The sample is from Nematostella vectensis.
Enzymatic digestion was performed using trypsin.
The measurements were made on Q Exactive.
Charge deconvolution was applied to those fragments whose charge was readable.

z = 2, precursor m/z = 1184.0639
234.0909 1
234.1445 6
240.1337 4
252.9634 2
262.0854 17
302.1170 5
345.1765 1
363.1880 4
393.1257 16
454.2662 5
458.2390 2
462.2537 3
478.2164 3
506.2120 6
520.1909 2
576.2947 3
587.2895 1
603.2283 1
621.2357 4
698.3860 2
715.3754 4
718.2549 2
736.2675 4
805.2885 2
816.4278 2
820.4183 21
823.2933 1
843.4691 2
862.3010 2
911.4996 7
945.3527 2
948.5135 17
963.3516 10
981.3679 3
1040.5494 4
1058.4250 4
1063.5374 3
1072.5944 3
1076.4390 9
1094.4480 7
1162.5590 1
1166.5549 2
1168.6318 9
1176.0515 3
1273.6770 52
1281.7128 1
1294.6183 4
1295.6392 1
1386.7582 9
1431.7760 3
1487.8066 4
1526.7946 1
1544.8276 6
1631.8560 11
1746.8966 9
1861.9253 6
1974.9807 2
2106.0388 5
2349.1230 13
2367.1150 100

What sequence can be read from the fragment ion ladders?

With m/z 1184.0639 and charge 2+, the precursor has a neutral mass of 2366.113 Da.

y ladder from the C-terminus, baseline water + proton = 19.018:
y2 234.1445: +215.1267 = possibly K + S (order not shown)
y3 363.1880: +129.0435 = E
y4 462.2537: +99.0657 = V
y5 576.2947: +114.0410 = N
y7 820.4183: +244.1236 = possibly F + P, or L/I + M (order not shown)
y8 948.5135: +128.0952 = K
y9 1063.5374: +115.0239 = D
y11 1273.6770: +210.1396 = possibly L/I + P (order not shown)
y12 1386.7582: +113.0812 = L/I
y13 1487.8066: +101.0484 = T
y14 1544.8276: +57.0210 = G
y15 1631.8560: +87.0284 = S
y16 1746.8966: +115.0406 = D
y17 1861.9253: +115.0287 = D
y19 2106.0388: +244.1135 = possibly F + P, or L/I + M (order not shown)
Whole peptide (MH+) minus the last y ion: 261.08 = possibly C(+57.02) + T, or M(+15.99) + N (order not shown)

b ladder, read from the N-terminal end, beginning with a proton (1.007):
b2 262.0854: +261.0781 = possibly C(+57.02) + T, or M(+15.99) + N (order not shown)
b3 393.1257: +131.0403 = M
b4 506.2120: +113.0863 = L/I
b5 621.2357: +115.0237 = D
b6 736.2675: +115.0318 = D
b7 823.2933: +87.0258 = S
b9 981.3679: +158.0746 = possibly A + S, or G + T (order not shown)
b10 1094.4480: +113.0801 = L/I

So far the sequence reads [gap 261.0781]MLDDSGTL[gap 210.1396]DK[gap 244.1236]NVE[gap 215.1267], with masses in place of the unread parts. L is written for L/I.

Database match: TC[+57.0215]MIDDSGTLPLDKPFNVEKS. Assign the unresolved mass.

TC[+57.0215] weighs 261.078, for the gap of 261.0781.
PL weighs 210.137, for the gap of 210.1396.
PF weighs 244.121, for the gap of 244.1236.
KS weighs 215.127, for the gap of 215.1267.
Whole peptide: calculated 2366.113 Da, measured 2366.113.

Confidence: 99%
Peaks accounted for:
y2	234.1445
y3	363.1880
y4	462.2537
y5	576.2947
y7	820.4183
y8	948.5135
y9	1063.5374
y11	1273.6770
y12	1386.7582
y13	1487.8066
y14	1544.8276
y15	1631.8560
y15^2	816.4278
y16	1746.8966
y17	1861.9253
y18	1974.9807
y19	2106.0388
b2	262.0854
b3	393.1257
b4	506.2120
b5	621.2357
b6	736.2675
b7	823.2933
b9	981.3679
b10	1094.4480
y3-18	345.1765
b5-18	603.2283
b6-18	718.2549
b7-18	805.2885
b8-18	862.3010
b9-18	963.3516
b10-18	1076.4390
a2	234.0909
a4	478.2164
prec	2367.1150
int(PLDK)	454.2662
int(PFNV)	458.2390
int(C[+57.0215]MID)	520.1909
int(PLDKPF)	698.3860
int(PFNVEK)	715.3754